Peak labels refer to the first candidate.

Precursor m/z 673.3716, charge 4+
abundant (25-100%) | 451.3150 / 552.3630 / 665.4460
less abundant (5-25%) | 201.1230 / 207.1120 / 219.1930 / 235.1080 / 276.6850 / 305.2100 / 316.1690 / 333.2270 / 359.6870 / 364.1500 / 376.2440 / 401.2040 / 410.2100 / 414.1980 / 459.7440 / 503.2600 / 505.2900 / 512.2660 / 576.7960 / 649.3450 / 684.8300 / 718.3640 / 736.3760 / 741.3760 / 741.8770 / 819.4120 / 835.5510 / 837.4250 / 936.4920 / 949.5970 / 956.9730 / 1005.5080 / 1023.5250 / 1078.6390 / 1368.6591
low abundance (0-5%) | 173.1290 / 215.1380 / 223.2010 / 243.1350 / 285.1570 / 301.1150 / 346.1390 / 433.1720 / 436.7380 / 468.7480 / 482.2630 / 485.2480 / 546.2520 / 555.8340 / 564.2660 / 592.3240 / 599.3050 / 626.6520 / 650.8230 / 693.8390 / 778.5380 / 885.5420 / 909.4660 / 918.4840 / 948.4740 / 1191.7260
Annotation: 173.1290 [internal TV-28], 201.1230 [internal TV], 207.1120 [internal SF-28], 215.1380 [internal IT], 235.1080 [internal SF], 243.1350 [internal LE], 276.6850 [y2^2], 285.1570 [internal NGL], 301.1150 [internal ENG], 305.2100 [whole tag], 333.2270 [y3^2], 346.1390 [internal SFE-18], 364.1500 [internal SFE], 376.2440 [b1], 414.1980 [internal LENG], 451.3150 [y1], 505.2900 [b2], 552.3630 [y2], 592.3240 [b3], 649.3450 [b4], 665.4460 [y3], 718.3640 [b5-18], 736.3760 [b5], 778.5380 [y4], 819.4120 [b6-18], 835.5510 [y5], 837.4250 [b6], 918.4840 [b7-18], 936.4920 [b7], 949.5970 [y6], 1005.5080 [b8-18], 1023.5250 [b8], 1078.6390 [y7], 1191.7260 [y8], 1368.6591 [b11-18]
Suggested sequence: [iTRAQ8plex]-AQ[Deamidated]SGSTVSFESLLENGLITK[iTRAQ8plex] (prob. 99%)
PTMs: an iTRAQ 8-plex tag on the N-terminus, deamidation on Q2 and an iTRAQ 8-plex tag on K20
Molecular formula: C104[13C]14H196N28[15N]2O40
Calculated mass: 2689.4636 Da
Error: -2.3 ppm
Protein: Large ribosomal subunit protein uL15/eL18 domain-containing protein (PTTT1_LOCUS48190, A0A8J9X6P0)
Position in protein: 91-110
Taxon: Phaeodactylum tricornutum
Observed mass: 2689.457 Da
Order not fixed by the main ion series: F9-L12

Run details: organism=Phaeodactylum tricornutum. Protease for the digest: trypsin. Analysis was carried out on LTQ Orbitrap Velos.